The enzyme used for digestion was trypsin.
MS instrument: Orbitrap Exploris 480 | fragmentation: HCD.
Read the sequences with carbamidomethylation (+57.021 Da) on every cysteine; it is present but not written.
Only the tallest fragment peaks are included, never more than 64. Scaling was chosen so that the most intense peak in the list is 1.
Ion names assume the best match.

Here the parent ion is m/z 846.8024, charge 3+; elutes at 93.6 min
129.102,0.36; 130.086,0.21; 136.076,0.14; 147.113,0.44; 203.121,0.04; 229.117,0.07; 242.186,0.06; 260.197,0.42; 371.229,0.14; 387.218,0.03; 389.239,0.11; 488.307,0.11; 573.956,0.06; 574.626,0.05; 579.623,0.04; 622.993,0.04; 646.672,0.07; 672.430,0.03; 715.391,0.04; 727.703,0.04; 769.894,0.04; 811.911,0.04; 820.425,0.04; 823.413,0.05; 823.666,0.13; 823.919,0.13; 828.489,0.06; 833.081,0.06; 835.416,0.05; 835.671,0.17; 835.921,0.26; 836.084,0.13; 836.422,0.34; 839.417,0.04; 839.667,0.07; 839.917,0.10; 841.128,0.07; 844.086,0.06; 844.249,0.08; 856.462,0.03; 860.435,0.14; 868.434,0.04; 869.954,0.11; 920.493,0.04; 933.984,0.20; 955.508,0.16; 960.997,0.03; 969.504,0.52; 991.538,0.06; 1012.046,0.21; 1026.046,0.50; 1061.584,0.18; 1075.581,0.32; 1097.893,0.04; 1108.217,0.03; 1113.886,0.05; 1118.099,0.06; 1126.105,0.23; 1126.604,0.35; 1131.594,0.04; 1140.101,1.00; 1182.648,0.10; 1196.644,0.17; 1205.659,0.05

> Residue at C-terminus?
K = lysine.

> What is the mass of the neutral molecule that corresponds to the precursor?
Taking the proton mass 1.00728 off the m/z and then multiplying by 3 gives 2537.385 Da.

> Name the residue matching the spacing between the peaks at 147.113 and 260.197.
The match is leucine or isoleucine (L/I): gap 113.084, residue mass 113.084.

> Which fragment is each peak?
y1 at 147.113, y2 at 260.197, y3 at 389.239, y4 at 488.307, y6 at 672.430, b3 at 387.218, b6 at 715.391, b8 at 991.538, b12++ at 769.894, b13++ at 820.425, b14++ at 869.954, b15++ at 933.984, b16++ at 969.504, b17++ at 1026.046, b18++ at 1075.581, b19++ at 1140.101, b20++ at 1196.644, y1-H2O at 129.102, y1-NH3 at 130.086, y2-H2O at 242.186, y3-H2O at 371.229, b13-NH3++ at 811.911, b16-NH3++ at 960.997, b19-NH3++ at 1131.594, a2 at 203.121, prec-NH3+++ at 841.128, internal-VE at 229.117, immonium Y at 136.076

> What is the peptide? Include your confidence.
MVRTINLYYNNRTVQAIVELK
Estimated probability: 0.99